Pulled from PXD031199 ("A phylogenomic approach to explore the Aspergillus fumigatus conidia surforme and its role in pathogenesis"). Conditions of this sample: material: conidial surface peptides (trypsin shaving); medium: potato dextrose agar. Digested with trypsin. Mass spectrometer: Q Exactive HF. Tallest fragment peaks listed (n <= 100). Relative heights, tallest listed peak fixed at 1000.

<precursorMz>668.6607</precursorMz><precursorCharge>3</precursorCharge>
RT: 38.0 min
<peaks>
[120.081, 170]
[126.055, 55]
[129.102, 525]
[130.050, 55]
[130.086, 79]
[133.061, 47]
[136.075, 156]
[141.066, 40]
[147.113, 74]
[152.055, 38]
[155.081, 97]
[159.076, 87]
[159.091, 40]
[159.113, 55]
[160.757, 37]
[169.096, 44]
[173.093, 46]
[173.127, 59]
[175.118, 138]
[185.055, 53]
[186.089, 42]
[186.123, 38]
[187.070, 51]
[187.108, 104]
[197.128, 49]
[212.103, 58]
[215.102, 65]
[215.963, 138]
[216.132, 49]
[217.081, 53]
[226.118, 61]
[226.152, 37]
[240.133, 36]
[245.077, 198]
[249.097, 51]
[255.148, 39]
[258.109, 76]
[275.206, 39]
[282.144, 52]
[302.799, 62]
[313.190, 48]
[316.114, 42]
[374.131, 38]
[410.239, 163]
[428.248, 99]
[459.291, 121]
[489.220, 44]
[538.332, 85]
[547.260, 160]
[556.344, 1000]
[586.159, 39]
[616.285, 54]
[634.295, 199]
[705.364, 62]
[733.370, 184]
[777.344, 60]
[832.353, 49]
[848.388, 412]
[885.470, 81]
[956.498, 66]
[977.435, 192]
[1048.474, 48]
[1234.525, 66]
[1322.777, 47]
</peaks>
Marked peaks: 120.081 is immonium F, 129.102 is y1-H2O, 130.086 is y1-NH3, 147.113 is y1, 159.076 is internal AD-CO, 159.113 is internal SV-CO, 169.096 is internal SV-H2O, 187.070 is internal AD, 187.108 is internal SV, 215.102 is internal VD, 216.132 is internal SK, 217.081 is internal DE-CO, 245.077 is internal DE, 258.109 is internal AAD, 275.206 is y2, 282.144 is internal PPS, 316.114 is internal DEA, 410.239 is internal PPSK, 459.291 is y4, 489.220 is b8 2+, 538.332 is y5-H2O, 547.260 is b4, 556.344 is y5, 616.285 is b5-H2O, 634.295 is b5, 705.364 is a6, 733.370 is b6, 848.388 is b7, 885.470 is y8, 956.498 is y9, 977.435 is b8, 1048.474 is b9, 1234.525 is b11
Peptide: RQFDSVDEAADVDPPSKK (0.99)
Mods: none | Molecular formula: C85H134N24O32 | Bonds covered: 12 of 17 | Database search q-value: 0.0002 | Order not shown by the fragments: R1-D4, V12-D13, P15-S16